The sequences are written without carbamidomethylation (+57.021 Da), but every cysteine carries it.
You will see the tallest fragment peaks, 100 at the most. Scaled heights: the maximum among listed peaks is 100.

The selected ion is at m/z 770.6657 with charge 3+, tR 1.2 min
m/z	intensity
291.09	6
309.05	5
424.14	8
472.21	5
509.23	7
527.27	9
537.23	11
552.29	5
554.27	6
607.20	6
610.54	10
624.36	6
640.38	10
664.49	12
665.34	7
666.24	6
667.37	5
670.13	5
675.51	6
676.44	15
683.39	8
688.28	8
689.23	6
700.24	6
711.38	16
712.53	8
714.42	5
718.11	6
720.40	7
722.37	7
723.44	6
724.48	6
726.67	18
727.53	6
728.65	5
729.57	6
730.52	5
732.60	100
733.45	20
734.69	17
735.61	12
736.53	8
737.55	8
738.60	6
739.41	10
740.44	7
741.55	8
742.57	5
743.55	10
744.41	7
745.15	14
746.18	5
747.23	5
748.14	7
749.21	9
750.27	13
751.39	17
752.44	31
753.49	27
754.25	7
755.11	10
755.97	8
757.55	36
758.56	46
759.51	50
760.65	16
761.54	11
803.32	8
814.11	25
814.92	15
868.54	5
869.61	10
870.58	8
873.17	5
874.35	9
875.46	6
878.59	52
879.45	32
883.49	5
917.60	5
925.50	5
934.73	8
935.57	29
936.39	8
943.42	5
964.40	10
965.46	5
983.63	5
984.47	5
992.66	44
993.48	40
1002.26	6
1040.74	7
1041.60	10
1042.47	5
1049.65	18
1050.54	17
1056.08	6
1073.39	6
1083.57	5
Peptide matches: {"NPNDIELYMFAQAN[+0.9840]SEHCR": "90%", "NPNDIELYMFAQ[+0.9840]ANSEHCR": "5%"}
The peaks do not settle the modification site.
Modified residues: deamidation on N14; Molecular formula: C97H144N28O34S2; Calculated monoisotopic mass: 2308.9841 Da; Explained intensity: 20%; Bond coverage: 11 of 18; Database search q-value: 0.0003
What each peak is (top candidate): y_14^2+ at 878.59, y_16^2+ at 992.66, y_12^2+ at 757.55, y_15^2+ at 935.57, y_11^2+ at 676.44, y_7 at 874.35, b_4-17 at 424.14, y_6 at 803.32, y_5 at 688.28, b_6 at 683.39, y_8 at 1002.26, y_7 iso1 at 875.46, b_5 at 554.27, y_3 at 472.21

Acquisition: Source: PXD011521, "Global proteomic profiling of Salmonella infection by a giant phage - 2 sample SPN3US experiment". Enzyme: trypsin. The mass spectrometer was LTQ Orbitrap Velos. Expect fragment mass errors of up to 0.5 m/z.